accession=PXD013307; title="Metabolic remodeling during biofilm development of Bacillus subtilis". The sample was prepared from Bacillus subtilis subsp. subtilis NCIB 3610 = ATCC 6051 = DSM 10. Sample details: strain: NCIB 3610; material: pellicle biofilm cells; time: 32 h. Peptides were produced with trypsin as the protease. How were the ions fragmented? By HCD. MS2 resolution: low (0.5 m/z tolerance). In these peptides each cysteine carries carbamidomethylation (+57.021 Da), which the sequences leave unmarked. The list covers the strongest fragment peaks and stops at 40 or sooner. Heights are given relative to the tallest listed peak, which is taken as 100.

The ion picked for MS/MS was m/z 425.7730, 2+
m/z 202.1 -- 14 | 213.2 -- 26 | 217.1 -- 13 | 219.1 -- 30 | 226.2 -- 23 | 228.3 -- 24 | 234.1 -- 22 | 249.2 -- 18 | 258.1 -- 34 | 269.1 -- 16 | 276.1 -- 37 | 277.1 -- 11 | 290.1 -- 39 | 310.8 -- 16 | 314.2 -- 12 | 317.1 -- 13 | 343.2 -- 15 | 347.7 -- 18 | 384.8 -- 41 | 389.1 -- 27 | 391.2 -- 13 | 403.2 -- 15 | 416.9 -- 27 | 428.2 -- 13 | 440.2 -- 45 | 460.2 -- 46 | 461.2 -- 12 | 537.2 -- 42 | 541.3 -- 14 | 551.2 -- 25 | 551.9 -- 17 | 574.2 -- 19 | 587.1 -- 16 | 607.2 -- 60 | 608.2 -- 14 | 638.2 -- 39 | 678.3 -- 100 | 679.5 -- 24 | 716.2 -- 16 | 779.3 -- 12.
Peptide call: VLTPPPVK
Match confidence: good
Molecular formula: C41H71N9O10
Theoretical neutral mass: 849.5324 Da
Precursor mass error: -1.1 ppm
Explained intensity: 23%
Backbone bonds with an ion: 4 of 7
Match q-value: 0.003
From protein: Methionyl-tRNA formyltransferase (fmt, P94463)
Precursor neutral mass: 849.531 Da
Residues the ladder does not order: V1-L2, P6-K8
Peak identities: b2 (213.2) | y5++ (269.1) | b3 (314.2) | y3 (343.2) | precursor-H2O++ (416.9) | y4 (440.2) | y5 (537.2) | b6-H2O (587.1) | y6 (638.2)